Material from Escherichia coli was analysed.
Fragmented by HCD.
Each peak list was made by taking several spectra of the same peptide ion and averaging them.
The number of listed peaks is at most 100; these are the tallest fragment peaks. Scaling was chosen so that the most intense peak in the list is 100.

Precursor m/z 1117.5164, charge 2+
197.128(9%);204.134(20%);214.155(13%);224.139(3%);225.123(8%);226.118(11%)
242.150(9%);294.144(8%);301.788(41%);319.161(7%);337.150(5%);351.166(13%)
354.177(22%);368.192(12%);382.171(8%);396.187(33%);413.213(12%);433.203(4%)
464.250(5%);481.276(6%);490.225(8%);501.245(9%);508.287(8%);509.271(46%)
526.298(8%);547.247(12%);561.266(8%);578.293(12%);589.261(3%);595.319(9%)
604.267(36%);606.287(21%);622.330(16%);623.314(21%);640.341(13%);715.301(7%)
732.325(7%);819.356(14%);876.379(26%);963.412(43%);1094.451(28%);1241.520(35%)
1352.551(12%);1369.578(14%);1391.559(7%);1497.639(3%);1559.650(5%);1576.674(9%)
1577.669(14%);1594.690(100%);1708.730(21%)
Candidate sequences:
* QLGNLNPQQFMSGSQGGGNDGK (very strong)
Molecular formula: C91H144N30O34S; Calculated monoisotopic mass: 2233.0182 Da; Cleavages seen: 18 of 21; Source protein: Protein TraB (traB, P41067); Position in protein: 454-475; Species: Escherichia coli; Order not shown by the fragments: Q1-L2, G3-N4, G21-K22
Marked peaks: 204.13 y2, 319.16 y3, 433.20 y4, 490.23 y5, 547.25 y6, 604.27 y7, 732.33 y8, 819.36 y9, 876.38 y10, 963.41 y11, 1094.45 y12, 1241.52 y13, 1369.58 y14, 1497.64 y15, 1594.69 y16, 1708.73 y17, 242.15 b2, 413.21 b4, 526.30 b5, 640.34 b6, 715.30 y8-17, 1352.55 y14-17, 1576.67 y16-18, 1577.67 y16-17, 224.14 b2-18, 225.12 b2-17, 396.19 b4-17, 508.29 b5-18, 509.27 b5-17, 622.33 b6-18, 623.31 b6-17, 214.16 a2, 226.12 internal PQ, 354.18 internal PQQ, 501.25 internal PQQF